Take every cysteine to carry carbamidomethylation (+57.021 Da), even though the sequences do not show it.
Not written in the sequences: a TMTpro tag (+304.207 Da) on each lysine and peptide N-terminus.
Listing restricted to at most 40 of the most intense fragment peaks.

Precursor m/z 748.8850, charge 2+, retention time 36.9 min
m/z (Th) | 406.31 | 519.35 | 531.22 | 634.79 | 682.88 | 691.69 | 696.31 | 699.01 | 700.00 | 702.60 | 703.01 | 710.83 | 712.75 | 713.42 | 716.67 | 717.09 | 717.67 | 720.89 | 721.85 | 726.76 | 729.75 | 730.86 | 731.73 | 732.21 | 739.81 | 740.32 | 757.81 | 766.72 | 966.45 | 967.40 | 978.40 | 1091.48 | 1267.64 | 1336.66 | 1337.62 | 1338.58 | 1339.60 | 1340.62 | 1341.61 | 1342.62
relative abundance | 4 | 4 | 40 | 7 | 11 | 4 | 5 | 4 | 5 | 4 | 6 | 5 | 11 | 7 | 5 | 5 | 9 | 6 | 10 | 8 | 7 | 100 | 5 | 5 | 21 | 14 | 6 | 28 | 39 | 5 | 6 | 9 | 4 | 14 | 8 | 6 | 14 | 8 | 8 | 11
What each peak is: y5 = 531.22 | y10 = 978.40 | y11 = 1091.48 | b1 = 406.31 | b2 = 519.35 | b7 = 966.45 | parent-H2O++ = 739.81 | b7 M+1 = 967.40
Possible sequences:
- TLTSGSDAGNNR | 90%
Mods: only the fixed ones; Elemental formula: C53[13C]7H102N18[15N]2O24; Share of listed intensity explained: 27%; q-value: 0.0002; Protein match: Putative transmembrane protein (KY5_4007, A0A291QC46); Neutral mass: 1495.755 Da; Stretches of unproven order: T3-D7, A8-R12

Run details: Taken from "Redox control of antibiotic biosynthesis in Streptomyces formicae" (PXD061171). Sample from Streptomyces formicae. Conditions of this sample: material: whole-cell biomass; medium: SFM agar; time: 5 days growth. Digestion protease: trypsin. MS2 spectra: CID, acquired on Orbitrap Eclipse. Low-resolution MS/MS; allow 0.5 m/z on fragment masses.